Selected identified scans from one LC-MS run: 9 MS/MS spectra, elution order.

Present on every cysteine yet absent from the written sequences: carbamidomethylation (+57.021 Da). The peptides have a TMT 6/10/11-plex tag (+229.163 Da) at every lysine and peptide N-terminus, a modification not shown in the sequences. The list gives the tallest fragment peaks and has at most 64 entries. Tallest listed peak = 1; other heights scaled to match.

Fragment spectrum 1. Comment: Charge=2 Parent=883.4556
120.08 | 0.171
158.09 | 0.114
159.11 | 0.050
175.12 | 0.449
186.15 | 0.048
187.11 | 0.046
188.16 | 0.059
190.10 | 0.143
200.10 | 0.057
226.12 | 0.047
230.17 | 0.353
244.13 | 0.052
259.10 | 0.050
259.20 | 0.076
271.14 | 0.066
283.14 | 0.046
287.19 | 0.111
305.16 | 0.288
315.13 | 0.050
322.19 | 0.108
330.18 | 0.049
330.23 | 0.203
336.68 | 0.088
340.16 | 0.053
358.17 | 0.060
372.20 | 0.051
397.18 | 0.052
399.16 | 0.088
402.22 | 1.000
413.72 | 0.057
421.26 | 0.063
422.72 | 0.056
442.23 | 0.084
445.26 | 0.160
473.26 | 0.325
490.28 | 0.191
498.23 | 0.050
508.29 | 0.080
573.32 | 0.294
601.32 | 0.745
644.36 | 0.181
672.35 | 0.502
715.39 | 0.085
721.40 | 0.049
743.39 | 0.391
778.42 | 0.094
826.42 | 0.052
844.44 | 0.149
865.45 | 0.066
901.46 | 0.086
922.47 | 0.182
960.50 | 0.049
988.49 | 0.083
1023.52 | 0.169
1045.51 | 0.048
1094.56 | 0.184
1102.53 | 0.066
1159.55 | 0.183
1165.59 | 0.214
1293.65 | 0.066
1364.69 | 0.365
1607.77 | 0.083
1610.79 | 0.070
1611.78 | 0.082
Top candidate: GDAQAATGSGGGVSVFR (confidence 0.99)
Monoisotopic mass: 1764.8958 Da; Mass error: +0.5 ppm; Protein: Kelch repeat and BTB domain containing 11 (Kbtbd11, D4A5J1)
Assignments:
mz,ion
402.22,b2
601.32,b4
672.35,b5
175.12,y1
743.39,b6
1364.69,y15
230.17,tag ion
473.26,b3
573.32,a4
305.16,y2-NH3
1165.59,y13
490.28,y4-H2O
1094.56,y12
1159.55,b12
922.47,y10
644.36,a5
120.08,immonium F
1023.52,y11
445.26,a3
844.44,b7
158.09,y1-NH3
287.19,b1
322.19,y2
778.42,y8
901.46,b8
715.39,a6
988.49,b9
508.29,y4
259.20,a1
271.14,AQA internal
1102.53,b11
1293.65,y14
865.45,y9
421.26,y3
200.10,AQ internal
826.42,b7-H2O
244.13,AAT internal
159.11,VS-CO internal
259.10,GSGG internal
315.13,DAQ internal
960.50,a9
721.40,y7
1045.51,b10
226.12,AAT-H2O internal
187.11,VS internal

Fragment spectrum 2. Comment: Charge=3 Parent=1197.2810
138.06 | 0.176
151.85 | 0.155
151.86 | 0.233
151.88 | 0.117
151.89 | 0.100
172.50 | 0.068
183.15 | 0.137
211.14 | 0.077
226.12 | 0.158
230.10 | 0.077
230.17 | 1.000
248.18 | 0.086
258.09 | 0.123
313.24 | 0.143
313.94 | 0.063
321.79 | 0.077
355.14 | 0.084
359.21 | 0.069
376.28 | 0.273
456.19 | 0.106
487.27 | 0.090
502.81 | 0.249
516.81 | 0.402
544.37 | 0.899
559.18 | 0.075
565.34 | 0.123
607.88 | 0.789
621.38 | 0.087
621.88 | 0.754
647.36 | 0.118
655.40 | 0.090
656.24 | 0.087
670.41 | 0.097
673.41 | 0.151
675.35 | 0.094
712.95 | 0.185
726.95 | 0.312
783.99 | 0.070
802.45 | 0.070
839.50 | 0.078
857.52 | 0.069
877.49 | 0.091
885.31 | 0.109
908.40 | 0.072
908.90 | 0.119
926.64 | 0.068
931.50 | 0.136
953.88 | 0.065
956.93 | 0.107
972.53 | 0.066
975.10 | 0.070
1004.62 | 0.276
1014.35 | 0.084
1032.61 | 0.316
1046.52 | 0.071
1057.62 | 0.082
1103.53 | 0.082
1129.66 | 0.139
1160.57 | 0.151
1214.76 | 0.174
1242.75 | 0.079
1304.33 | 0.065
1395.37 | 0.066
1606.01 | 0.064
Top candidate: EQSTKPIPLPQPPPCEGDNDEEEPAK (confidence 0.99)
Monoisotopic mass: 3588.8226 Da; Mass error: -0.4 ppm; Protein: Rho guanine nucleotide exchange factor 12 (Arhgef12, Q5BMA6)
Assignments:
mz,ion
230.17,tag ion
544.37,y3
621.88,b7^2+
516.81,b5^2+
1032.61,b5
726.95,b9^2+
1004.62,a5
376.28,y1
1214.76,a7
226.12,PQ internal
673.41,y4
1160.57,y8
1129.66,b6
183.15,PI-CO internal
931.50,y6
565.34,b6^2+
258.09,PC internal
908.90,y14^2+ isotope
647.36,a4
956.93,y15^2+
670.41,b8^2+
675.35,b4
655.40,y4-H2O
487.27,b2
656.24,PPCEGD internal
355.14,PPC internal
1242.75,b7
839.50,b11^2+
230.10,PC-CO internal
211.14,PI internal
559.18,PCEGD internal
908.40,y14^2+
1046.52,y7
802.45,y5
359.21,b1

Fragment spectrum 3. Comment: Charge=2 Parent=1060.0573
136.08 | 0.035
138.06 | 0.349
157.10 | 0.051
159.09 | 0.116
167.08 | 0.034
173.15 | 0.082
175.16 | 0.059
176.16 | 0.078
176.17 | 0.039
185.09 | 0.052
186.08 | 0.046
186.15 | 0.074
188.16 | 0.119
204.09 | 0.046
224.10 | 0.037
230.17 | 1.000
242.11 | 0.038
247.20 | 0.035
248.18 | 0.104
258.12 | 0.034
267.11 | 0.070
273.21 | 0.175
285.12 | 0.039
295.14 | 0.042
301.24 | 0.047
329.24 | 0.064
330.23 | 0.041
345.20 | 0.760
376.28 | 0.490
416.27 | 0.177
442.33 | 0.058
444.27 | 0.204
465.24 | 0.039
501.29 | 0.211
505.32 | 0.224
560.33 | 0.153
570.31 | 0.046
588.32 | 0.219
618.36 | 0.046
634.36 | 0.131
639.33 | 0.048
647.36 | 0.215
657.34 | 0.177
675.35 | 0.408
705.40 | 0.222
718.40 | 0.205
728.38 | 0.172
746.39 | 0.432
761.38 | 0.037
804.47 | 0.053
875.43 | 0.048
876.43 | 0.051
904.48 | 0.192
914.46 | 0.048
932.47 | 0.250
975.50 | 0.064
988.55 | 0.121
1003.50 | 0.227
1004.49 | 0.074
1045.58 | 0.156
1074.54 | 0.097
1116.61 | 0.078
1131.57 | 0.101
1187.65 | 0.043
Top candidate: DVGSSAWAAGPSVAEEK (confidence 0.99)
Monoisotopic mass: 2118.0999 Da; Mass error: +0.1 ppm; Protein: Protein phosphatase 6, regulatory subunit 2 (Ppp6r2, A0A0G2JV49)
Assignments:
mz,ion
230.17,tag ion
345.20,b1
376.28,y1
746.39,b6
675.35,b5
932.47,b7
1003.50,b8
505.32,y2
705.40,y4
588.32,b4
647.36,a5
501.29,b3
718.40,a6
444.27,b2
904.48,a7
657.34,b5-H2O
416.27,a2
728.38,b6-H2O
1045.58,y8
560.33,a4
634.36,y3
988.55,y7
159.09,immonium W
1131.57,b10
1074.54,b9
1116.61,y9
804.47,y5
185.09,PS internal
157.10,VG internal
914.46,b7-H2O
570.31,b4-H2O
1187.65,y10
242.11,GPS internal
224.10,GPS-H2O internal
258.12,AW internal
167.08,PS-H2O internal

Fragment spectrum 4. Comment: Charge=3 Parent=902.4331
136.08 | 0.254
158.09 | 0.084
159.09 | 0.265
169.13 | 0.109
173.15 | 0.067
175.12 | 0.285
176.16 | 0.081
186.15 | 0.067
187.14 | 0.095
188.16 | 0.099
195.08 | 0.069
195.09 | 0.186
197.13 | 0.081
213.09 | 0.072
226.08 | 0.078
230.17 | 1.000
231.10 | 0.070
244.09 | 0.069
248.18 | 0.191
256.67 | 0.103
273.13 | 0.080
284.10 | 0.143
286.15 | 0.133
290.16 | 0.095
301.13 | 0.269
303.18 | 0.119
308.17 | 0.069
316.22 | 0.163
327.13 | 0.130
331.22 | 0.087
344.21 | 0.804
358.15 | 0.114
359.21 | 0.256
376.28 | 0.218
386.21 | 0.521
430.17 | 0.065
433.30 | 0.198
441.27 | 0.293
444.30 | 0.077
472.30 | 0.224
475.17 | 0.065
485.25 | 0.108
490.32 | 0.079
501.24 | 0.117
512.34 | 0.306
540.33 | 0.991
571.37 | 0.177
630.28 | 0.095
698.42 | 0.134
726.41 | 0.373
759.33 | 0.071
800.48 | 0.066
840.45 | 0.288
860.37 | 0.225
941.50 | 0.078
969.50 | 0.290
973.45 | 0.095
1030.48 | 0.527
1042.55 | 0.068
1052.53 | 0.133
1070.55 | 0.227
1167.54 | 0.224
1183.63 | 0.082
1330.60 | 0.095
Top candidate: NPVWNETLQYHGITEEDM(+15.99)QR (confidence 0.99)
Monoisotopic mass: 2704.2754 Da; Mass error: +0.8 ppm; Protein: Rabphilin-3A (Rph3a, P47709)
Assignments:
mz,ion
230.17,tag ion
540.33,b3
344.21,b1
1030.48,y9-CH4SO
386.21,y3-CH4SO
726.41,b4
512.34,a3
441.27,b2
969.50,b6
840.45,b5
175.12,y1
301.13,WN internal
159.09,immonium W
136.08,immonium Y
1070.55,b7
860.37,y7-CH4SO
1167.54,y10-CH4SO
195.09,HG internal
316.22,a1
698.42,a4
286.15,y2-NH3
1052.53,b7-H2O
303.18,y2
501.24,y4-CH4SO
358.15,YHG internal
169.13,PV-CO internal
973.45,y8-CH4SO
630.28,y5-CH4SO
1330.60,y11-CH4SO
158.09,y1-NH3
1183.63,b8
197.13,PV internal
273.13,WN-CO internal
941.50,a6
226.08,NE-H2O internal
213.09,ET-H2O internal
759.33,y6-CH4SO
231.10,ET internal
244.09,NE internal
308.17,HGI internal
1042.55,a7
475.17,TEED internal
430.17,WNE internal

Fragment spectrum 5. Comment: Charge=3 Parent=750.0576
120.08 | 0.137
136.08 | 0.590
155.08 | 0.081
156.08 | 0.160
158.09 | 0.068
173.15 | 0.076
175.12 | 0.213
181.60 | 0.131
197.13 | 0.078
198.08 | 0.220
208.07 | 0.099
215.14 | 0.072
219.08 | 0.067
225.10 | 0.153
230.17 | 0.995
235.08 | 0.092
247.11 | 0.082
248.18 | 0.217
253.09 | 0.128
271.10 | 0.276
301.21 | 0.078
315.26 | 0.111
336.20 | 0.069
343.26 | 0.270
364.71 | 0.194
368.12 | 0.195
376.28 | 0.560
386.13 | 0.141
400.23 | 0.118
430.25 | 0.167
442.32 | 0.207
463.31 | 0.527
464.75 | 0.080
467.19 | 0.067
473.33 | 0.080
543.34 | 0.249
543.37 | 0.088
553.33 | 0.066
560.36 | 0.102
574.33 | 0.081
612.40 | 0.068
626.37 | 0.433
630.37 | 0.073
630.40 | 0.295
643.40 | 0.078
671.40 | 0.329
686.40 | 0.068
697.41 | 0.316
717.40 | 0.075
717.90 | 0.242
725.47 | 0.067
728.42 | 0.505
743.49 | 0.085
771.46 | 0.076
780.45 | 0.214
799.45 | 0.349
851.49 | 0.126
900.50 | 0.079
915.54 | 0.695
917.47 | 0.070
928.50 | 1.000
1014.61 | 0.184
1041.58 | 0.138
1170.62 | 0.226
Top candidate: AELQGAEIEYAM(+15.99)AYSK (confidence 0.99)
Monoisotopic mass: 2247.1499 Da; Mass error: +0.5 ppm; Protein: Myeloid-derived growth factor (Mydgf, A0A8I5ZTQ0)
Assignments:
mz,ion
928.50,b7
230.17,tag ion
136.08,immonium Y
376.28,y1
463.31,y2
728.42,b5
626.37,y3
799.45,b6
671.40,b4
697.41,y4
543.34,b3
1170.62,b9
780.45,y5-CH4SO
430.25,b2
1041.58,b8
851.49,y6-CH4SO
900.50,a7
301.21,b1
643.40,a4
771.46,a6
219.08,AM(+15.99) internal

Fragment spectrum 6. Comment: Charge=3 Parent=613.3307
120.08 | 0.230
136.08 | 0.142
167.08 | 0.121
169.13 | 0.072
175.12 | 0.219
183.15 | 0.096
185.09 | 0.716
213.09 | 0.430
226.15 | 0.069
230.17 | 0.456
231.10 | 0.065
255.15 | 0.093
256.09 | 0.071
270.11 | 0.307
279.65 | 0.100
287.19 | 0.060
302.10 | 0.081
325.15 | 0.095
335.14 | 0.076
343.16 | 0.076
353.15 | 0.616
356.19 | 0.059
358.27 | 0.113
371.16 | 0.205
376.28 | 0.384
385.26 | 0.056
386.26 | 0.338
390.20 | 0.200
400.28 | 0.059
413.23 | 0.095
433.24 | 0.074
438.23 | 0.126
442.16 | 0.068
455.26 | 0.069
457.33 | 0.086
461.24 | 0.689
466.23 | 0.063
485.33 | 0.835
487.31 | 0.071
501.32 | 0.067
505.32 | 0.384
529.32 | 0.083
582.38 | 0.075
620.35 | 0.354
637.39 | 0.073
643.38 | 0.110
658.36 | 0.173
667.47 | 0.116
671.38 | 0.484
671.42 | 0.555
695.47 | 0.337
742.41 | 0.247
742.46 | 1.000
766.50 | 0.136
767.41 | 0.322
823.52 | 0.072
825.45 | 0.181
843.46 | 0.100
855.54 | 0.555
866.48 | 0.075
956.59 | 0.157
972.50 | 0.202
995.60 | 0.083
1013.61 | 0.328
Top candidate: CAPLATEVFDEK (confidence 0.99)
Monoisotopic mass: 1836.9697 Da; Mass error: +0.3 ppm; Protein: A-kinase anchor protein 12 (Akap12, Q5QD51)
Assignments:
mz,ion
461.24,b2
671.38,b4
230.17,tag ion
505.32,y2
376.28,y1
620.35,y3
767.41,y4
742.41,b5
120.08,immonium F
972.50,b7
390.20,b1
825.45,b6-H2O
358.27,y1-H2O
643.38,a4
843.46,b6
866.48,y5
433.24,a2
487.31,y2-H2O

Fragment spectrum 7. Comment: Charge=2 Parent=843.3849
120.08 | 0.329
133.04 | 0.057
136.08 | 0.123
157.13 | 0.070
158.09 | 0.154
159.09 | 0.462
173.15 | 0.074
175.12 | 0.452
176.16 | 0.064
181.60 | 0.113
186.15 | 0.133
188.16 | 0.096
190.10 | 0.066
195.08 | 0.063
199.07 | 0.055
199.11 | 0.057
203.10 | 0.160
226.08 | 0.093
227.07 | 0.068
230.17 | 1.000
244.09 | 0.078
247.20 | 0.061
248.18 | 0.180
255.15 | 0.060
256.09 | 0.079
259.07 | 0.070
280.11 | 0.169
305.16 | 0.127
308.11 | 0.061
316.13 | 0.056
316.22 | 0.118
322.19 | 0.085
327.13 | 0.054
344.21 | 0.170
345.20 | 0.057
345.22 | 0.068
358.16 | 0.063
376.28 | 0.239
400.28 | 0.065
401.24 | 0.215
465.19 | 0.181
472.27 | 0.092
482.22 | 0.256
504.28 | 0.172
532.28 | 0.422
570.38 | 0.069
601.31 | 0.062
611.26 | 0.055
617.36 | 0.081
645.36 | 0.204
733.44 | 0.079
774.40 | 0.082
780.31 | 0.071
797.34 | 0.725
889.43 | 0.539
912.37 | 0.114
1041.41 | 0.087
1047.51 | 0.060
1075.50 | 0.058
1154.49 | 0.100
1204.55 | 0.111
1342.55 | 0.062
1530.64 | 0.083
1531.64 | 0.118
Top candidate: NGMIEDWECFR (confidence 0.99)
Monoisotopic mass: 1684.7541 Da; Mass error: +0.7 ppm; Protein: Actin-like protein 6B (Actl6b, P86173)
Assignments:
mz,ion
230.17,tag ion
797.34,y5
889.43,b6
159.09,immonium W
175.12,y1
532.28,b3
120.08,immonium F
482.22,y3
401.24,b2
645.36,b4
465.19,y3-NH3
504.28,a3
344.21,b1
280.11,CF-CO internal
158.09,y1-NH3
305.16,y2-NH3
316.22,a1
912.37,y6
1204.55,b8
1154.49,y8
1041.41,y7
322.19,y2
774.40,b5
617.36,a4
780.31,y5-NH3
358.16,IED internal
1342.55,y10
308.11,CF internal
1047.51,a7
1075.50,b7
133.04,immonium C(cam)
316.13,WE internal
611.26,y4

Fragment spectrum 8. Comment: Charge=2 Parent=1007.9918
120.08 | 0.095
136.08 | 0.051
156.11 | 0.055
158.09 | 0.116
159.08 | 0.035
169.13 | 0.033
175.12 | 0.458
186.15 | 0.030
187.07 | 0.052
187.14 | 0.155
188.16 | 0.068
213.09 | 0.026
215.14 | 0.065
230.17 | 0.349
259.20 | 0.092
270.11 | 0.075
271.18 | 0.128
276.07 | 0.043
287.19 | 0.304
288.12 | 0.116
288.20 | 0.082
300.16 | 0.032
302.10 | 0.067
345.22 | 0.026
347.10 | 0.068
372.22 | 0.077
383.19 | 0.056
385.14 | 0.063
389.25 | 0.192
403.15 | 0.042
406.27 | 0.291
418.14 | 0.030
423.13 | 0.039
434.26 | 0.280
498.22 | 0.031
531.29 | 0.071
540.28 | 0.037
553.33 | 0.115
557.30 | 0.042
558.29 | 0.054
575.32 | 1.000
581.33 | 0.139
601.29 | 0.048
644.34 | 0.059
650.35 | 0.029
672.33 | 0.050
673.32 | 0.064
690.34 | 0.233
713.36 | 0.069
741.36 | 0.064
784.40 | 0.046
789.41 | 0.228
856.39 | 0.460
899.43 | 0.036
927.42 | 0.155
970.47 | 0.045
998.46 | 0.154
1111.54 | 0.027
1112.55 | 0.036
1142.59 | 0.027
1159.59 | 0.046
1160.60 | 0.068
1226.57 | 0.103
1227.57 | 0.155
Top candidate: GFFCDAALDVDGETLR (confidence 0.99)
Monoisotopic mass: 2013.9669 Da; Mass error: +1.1 ppm; Protein: Intercellular adhesion molecule 5 (Icam5, D4A435)
Assignments:
mz,ion
575.32,y5
856.39,b5
175.12,y1
230.17,tag ion
287.19,b1
406.27,a2
434.26,b2
690.34,y6
789.41,y7
389.25,y3
1227.57,b9 isotope
927.42,b6
187.14,TL-CO internal
998.46,b7
581.33,b3
271.18,y2-NH3
158.09,y1-NH3
288.12,GET internal
553.33,a3
1226.57,b9
120.08,immonium F
259.20,a1
288.20,y2
372.22,y3-NH3
270.11,GET-H2O internal
713.36,a4
347.10,CDA internal
302.10,DGE internal
215.14,TL internal
741.36,b4
673.32,y6-NH3
558.29,y5-NH3
187.07,DA internal
672.33,y6-H2O
1159.59,y11
970.47,a7
276.07,CD internal
403.15,DGET internal
557.30,y5-H2O
423.13,FCD internal
899.43,a6
1112.55,b8 isotope
159.08,DA-CO internal
300.16,ALD internal
418.14,CDAA internal
1111.54,b8

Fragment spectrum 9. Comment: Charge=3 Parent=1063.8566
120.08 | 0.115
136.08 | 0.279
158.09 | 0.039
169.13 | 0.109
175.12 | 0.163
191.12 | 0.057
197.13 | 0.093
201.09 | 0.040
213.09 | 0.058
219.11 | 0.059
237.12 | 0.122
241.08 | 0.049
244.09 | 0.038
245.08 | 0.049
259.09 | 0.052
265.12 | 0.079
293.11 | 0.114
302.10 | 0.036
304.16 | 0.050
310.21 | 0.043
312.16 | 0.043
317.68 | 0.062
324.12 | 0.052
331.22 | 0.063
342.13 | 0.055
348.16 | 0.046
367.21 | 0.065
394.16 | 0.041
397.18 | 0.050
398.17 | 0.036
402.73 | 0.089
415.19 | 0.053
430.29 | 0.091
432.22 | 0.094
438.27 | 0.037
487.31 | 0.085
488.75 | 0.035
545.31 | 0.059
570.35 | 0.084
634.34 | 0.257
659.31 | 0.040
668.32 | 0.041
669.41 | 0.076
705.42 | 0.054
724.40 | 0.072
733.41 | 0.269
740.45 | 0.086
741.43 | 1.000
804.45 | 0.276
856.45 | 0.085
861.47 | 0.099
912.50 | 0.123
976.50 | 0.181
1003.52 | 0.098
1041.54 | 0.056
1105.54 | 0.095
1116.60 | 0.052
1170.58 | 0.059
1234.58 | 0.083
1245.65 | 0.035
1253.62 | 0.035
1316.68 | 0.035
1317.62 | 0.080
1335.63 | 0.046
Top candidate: TVGM(+15.99)VAGDEETYEVFAELFDPVIQER (confidence 0.99)
Monoisotopic mass: 3188.5427 Da; Mass error: +1.7 ppm; Protein: Creatine kinase U-type, mitochondrial (Ckmt1, P25809)
Assignments:
mz,ion
741.43,y6
136.08,immonium Y
804.45,b6
733.41,b5
634.34,b4
976.50,b8
175.12,y1
912.50,b8-CH4SO
237.12,TY-CO internal
120.08,immonium F
293.11,YE internal
169.13,PV-CO internal
861.47,b7
1003.52,y8
1105.54,b9
432.22,y3
197.13,PV internal
430.29,b2
740.45,b6-CH4SO
487.31,b3
856.45,y7
570.35,b4-CH4SO
1234.58,b10
1317.62,b11-H2O
265.12,TY internal
669.41,b5-CH4SO
724.40,y6-NH3
331.22,b1
1170.58,b10-CH4SO
219.11,FA internal
545.31,y4
213.09,DP internal
191.12,FA-CO internal
1041.54,b9-CH4SO
705.42,a5
415.19,y3-NH3
1116.60,y9
259.09,EE internal
304.16,y2
241.08,EE-H2O internal
245.08,DE internal
348.16,FAE internal
1335.63,b11
312.16,DPV internal
310.21,PVI internal
394.16,ETY internal
201.09,AE internal
158.09,y1-NH3
244.09,AGD internal
438.27,PVIQ internal
302.10,GDE internal
1245.65,y10
1316.68,y11

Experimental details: Sample species: Rattus norvegicus. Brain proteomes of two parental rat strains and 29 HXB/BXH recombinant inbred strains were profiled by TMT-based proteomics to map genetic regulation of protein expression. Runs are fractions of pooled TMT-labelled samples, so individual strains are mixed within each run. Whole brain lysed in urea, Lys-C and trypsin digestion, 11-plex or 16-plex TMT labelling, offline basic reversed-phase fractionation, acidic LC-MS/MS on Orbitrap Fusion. Sample details: material: whole brain. The protease used was trypsin. Instrument used: Orbitrap Fusion. Fragmentation used: HCD.